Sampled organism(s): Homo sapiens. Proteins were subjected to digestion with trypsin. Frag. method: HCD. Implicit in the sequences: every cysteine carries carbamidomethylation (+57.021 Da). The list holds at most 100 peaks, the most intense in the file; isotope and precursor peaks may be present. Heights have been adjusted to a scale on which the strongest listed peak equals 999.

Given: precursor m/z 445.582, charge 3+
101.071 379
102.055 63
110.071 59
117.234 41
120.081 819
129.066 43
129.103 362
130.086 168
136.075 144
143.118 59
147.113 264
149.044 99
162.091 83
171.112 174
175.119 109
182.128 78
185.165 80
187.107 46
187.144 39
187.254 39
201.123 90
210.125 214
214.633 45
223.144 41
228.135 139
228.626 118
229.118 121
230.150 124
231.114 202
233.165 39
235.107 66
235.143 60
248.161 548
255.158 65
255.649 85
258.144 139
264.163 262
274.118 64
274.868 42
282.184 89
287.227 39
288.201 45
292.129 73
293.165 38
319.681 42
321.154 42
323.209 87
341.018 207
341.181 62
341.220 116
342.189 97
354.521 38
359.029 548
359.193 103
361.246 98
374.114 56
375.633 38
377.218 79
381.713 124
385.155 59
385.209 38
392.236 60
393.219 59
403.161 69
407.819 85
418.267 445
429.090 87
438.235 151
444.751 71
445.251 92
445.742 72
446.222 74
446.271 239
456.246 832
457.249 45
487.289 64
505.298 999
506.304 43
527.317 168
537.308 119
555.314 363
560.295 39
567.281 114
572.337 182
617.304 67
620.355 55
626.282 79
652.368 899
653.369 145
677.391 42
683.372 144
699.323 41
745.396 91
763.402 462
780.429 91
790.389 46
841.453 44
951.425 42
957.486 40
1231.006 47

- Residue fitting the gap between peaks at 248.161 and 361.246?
  The gap amounts to 113.085; the matching residue is leucine or isoleucine (L/I) at residue mass 113.084.

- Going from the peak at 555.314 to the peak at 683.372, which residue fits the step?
  That is a gap of 128.058, so it matches glutamine (Q) (residue mass 128.059).

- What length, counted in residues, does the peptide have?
  12 residues.

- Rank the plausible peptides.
  (ac)-GKLDVQFSGLTK
Reliability: 0.99

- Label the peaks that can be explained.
  immonium Q = 101.07 | immonium F = 120.08 | y1-H2O = 129.10 | y1-NH3 = 130.09 | y1 = 147.11 | b3^2 = 171.11 | y4-NH3^2 = 201.12 | b2-H2O = 210.13 | b2 = 228.14 | b4^2 = 228.63 | internal LD = 229.12 | y2-H2O = 230.15 | internal FS = 235.11 | y2 = 248.16 | internal SGL = 258.14 | internal FSG-H2O = 274.12 | internal FSG = 292.13 | b3-H2O = 323.21 | b3 = 341.22 | b6^2 = 342.19 | internal SGLT = 359.19 | y3 = 361.25 | y7-H2O^2 = 381.71 | y4 = 418.27 | b4-H2O = 438.24 | b4 = 456.25 | b4 13C = 457.25 | y5-H2O = 487.29 | y5 = 505.30 | y5 13C = 506.30 | a5 = 527.32 | b5-H2O = 537.31 | b5 = 555.31 | y6 = 652.37 | y6 13C = 653.37 | b6 = 683.37 | y7-NH3 = 763.40 | y7 = 780.43

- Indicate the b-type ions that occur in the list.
  b2, b3, b4, b5 and b6.

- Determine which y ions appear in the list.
  y1, y2, y3, y4, y5, y6 and y7.

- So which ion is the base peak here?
  At m/z 505.298 the ion is y5, which denotes the last 5 residues (SGLTK), charge 1+.

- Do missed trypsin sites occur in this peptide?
  Number missed: 1, directly after K2.